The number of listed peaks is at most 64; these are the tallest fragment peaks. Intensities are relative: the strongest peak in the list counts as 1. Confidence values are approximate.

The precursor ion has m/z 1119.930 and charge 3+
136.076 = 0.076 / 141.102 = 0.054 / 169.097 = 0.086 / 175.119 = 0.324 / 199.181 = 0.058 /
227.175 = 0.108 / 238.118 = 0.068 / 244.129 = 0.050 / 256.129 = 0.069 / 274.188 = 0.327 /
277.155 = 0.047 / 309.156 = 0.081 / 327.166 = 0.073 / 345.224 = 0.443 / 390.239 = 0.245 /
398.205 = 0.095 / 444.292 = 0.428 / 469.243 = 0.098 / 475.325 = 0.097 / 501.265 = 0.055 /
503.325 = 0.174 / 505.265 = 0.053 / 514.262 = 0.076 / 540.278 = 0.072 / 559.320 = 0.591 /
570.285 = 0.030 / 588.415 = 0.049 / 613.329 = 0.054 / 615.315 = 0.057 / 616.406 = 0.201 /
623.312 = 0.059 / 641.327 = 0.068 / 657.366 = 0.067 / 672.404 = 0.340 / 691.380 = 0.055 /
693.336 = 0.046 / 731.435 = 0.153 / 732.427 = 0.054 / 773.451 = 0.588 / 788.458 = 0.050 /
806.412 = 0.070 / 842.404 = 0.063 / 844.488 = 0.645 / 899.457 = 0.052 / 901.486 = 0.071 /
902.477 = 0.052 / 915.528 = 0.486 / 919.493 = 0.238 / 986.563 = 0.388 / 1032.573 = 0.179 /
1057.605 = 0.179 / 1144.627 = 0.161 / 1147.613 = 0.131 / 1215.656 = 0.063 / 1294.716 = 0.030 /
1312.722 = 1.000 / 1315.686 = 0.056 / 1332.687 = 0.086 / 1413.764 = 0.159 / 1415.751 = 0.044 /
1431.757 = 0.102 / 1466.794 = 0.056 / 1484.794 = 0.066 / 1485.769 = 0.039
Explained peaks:
y1 +R: 175.119
y2 +V: 274.188
y3 +A: 345.224
y4 +V: 444.292
y5 +D: 559.320
y6 +L: 672.404
y7 +T: 773.451
y8 +A: 844.488
y9 +A: 915.528
y10 +A: 986.563
y11 +A: 1057.605
y12 +S: 1144.627
y14 +PA: 1312.722
y15 +T: 1413.764
y16 +A: 1484.794
b2 +LL: 227.175
b3 +Y: 390.239
b4 +L: 503.325
b5 +L: 616.406
b6 +D: 731.435
b7 +G: 788.458
b8 +M: 919.493
b9 +L: 1032.573
b10 +D: 1147.613
b12 +GQ: 1332.687
b13 +V: 1431.757
y14-H2O: 1294.716
y16-H2O: 1466.794
b8-H2O: 901.486
a2: 199.181
a4: 475.325
a5: 588.415
int PA-CO: 141.102
int PA: 169.097
int PAS-H2O: 238.118
int AAT: 244.129
int PAS: 256.129
int LY: 277.155
int PASA: 327.166
int PASAA: 398.205
int PASAAA: 469.243
int YLLD: 505.265
immonium Y: 136.076
Potential peptides:
1. LLYLLDGMLDGQVNSGIAATPASAAAATLDVAVR: 0.99
Modified residues: none | Elemental formula: C147H245N39O48S | Calculated mass: 3356.7650 Da | Explained intensity: 88% | Protein: Polyamine deacetylase HDAC10 (HDAC10, Q969S8) | Location: 463-496 | Observed mass: 3356.768 Da | Order taken from the database: G11-Q12, N14-A18, P21-A22

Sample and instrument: This sample is of Homo sapiens origin. The peptides come from proteins digested with trypsin. For these spectra the fragmentation method was HCD.